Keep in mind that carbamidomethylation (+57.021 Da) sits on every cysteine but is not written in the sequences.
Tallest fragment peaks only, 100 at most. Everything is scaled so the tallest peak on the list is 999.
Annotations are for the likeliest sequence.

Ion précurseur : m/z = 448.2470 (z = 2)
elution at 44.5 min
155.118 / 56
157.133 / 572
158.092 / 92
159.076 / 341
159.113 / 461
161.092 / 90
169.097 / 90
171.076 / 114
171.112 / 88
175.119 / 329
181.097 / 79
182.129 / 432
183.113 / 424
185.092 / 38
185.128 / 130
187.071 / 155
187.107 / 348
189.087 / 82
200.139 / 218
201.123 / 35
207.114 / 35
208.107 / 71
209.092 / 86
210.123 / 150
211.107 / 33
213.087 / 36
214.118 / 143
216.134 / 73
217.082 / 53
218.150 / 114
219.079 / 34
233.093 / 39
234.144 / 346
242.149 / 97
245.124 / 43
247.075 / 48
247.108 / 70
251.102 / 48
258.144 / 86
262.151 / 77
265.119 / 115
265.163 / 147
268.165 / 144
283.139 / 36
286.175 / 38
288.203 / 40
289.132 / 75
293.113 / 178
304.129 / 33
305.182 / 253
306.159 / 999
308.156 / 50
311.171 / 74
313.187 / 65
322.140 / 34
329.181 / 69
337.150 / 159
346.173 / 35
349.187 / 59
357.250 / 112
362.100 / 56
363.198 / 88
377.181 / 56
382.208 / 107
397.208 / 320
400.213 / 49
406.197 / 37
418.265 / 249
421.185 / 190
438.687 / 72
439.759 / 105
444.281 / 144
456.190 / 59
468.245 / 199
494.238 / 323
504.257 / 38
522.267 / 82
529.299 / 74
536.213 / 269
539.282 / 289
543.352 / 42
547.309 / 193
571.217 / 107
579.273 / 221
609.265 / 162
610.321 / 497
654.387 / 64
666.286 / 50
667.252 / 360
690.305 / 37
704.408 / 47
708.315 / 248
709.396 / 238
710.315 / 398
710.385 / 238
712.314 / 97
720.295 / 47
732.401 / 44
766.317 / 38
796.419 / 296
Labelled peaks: 234.144 y2 +SK | 397.208 y3 +Y | 468.245 y4 +A | 539.282 y5 +A | 610.321 y6 +A | 796.419 y8 +SV | 187.107 b2 +VS | 286.175 b3 +V | 216.134 y2-H2O | 169.097 b2-H2O | 268.165 b3-H2O | 159.113 a2 | 214.118 int. AAA | 242.149 int. VAA | 258.144 int. SVA | 304.129 int. AYS-H2O | 313.187 int. VAAA | 322.140 int. AYS | 329.181 int. SVAA | 377.181 int. AAAY
Proposed peptide: VSVAAAYSK
Assignment confidence: 99%
Formula: C40H66N10O13
Bonds covered: 7 of 8
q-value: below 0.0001
Source protein: Efflux transporter, RND family, MFP subunit (SPO1398, Q5LTL6)
Taxon: Ruegeria pomeroyi
Residues the ladder does not order: S8-K9
Another precursor seems to contribute: AITDMTSR [z=2] - 175.119 y1 | 185.128 b2 | 262.151 y2 | 363.198 y3 | 494.238 y4 | 609.265 y5 | 710.315 y6

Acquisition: Organisms in this study: Alteromonas macleodii and Ruegeria pomeroyi DSS-3. Sample conditions: strain: DSS-3; material: cells; medium: acetate. For digestion, trypsin was used. Instrument: Orbitrap Fusion.